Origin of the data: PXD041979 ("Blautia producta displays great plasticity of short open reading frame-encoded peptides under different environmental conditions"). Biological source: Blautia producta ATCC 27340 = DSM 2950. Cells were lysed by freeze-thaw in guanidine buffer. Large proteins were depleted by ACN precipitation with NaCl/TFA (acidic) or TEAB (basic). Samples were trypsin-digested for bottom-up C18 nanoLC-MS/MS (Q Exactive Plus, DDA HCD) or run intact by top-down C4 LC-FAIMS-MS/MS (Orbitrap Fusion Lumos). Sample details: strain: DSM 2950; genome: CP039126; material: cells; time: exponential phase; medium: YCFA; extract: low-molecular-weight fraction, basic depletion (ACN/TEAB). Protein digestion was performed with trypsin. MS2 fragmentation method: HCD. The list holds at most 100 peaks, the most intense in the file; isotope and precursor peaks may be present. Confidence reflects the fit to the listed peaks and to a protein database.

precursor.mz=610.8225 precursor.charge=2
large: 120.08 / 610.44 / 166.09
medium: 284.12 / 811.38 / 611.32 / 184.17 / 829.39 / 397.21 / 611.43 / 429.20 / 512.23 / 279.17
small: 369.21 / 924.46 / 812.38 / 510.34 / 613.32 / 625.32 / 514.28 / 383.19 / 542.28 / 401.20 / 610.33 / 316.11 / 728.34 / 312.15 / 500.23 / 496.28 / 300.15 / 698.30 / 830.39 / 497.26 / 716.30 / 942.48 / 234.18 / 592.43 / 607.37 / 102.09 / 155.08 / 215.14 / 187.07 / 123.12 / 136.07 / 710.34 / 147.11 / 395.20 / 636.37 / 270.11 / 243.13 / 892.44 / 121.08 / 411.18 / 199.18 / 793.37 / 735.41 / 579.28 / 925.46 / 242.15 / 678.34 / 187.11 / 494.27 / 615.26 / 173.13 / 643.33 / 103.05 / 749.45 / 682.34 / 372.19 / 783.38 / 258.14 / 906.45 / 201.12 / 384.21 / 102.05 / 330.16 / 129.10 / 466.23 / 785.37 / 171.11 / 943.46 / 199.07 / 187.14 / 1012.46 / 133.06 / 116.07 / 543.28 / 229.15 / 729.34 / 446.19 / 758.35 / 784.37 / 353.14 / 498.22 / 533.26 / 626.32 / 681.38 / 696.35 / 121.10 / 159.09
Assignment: IGEELADTLIF
Conf.: 0.99
Chemical formula: C56H89N11O19 | Theoretical neutral mass: 1219.6336 Da | Mass error: -2.6 ppm | Explained intensity: 41% | Termini: one end was not made by the enzyme | Order not shown by the fragments: I1-G2
Fragment assignments: immonium E at 102.05, immonium F at 120.08, immonium F isotope at 121.08, y1+ at 166.09, b2+ at 171.11, y2+ at 279.17, b3+ at 300.15, internal DTL-H2O at 312.15, internal GEE at 316.11, internal DTL at 330.16, a4+ at 401.20, b4-H2O+ at 411.18, b4+ at 429.20, a5+ at 514.28, b5+ at 542.28, b5+ isotope at 543.28, b6+ at 613.32, b7-H2O+ at 710.34, b7+ at 728.34, b7+ isotope at 729.34, b8-H2O+ at 811.38, b8-H2O+ isotope at 812.38, b8+ at 829.39, b8+ isotope at 830.39, b9-H2O+ at 924.46, b9-H2O+ isotope at 925.46, b9+ at 942.48